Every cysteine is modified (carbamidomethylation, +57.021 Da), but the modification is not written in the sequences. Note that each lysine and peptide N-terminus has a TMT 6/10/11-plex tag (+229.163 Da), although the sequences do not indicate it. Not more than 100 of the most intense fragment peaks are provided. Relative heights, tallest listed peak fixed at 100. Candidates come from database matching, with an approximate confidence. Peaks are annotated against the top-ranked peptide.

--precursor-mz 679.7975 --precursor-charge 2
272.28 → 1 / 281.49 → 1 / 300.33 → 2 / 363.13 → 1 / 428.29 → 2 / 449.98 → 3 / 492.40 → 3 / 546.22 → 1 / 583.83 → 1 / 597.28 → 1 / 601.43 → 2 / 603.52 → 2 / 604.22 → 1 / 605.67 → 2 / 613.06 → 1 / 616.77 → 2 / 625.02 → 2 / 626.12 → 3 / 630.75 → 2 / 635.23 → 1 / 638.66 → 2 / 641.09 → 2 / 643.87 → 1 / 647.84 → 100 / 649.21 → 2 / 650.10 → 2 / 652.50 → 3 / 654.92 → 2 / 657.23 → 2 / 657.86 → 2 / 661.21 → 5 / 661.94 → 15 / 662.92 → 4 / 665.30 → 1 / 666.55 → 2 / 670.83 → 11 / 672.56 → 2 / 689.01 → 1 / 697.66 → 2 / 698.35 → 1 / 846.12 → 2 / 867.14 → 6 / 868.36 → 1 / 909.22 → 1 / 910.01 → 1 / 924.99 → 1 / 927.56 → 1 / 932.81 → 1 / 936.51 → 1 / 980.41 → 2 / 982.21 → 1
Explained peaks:
  449.98 y4
  867.14 y7 +QCE
  670.83 precursor-H2O^2+
Candidate: M[Oxidation]DQCESSTR [90%]
Formula: C48[13C]4H88N15[15N]O22S2 | Theoretical neutral mass: 1357.5805 Da | Error: -0.0 ppm | Explained intensity: 9% | Bonds covered: 2 of 8 | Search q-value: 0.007 | Precursor neutral mass: 1357.580 Da

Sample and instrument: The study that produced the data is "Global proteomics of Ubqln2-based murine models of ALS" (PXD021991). Species in the dataset: Homo sapiens and Mus musculus. Sample conditions: material: hippocampus; tmt channels: Ubqln2 knockout and wild type littermates mixed; method: TMT10-plex SPS-MS3, Orbitrap Fusion; fraction: 6. Protease: trypsin. Fragmentation by CID. Low-resolution MS/MS; allow 0.5 m/z on fragment masses.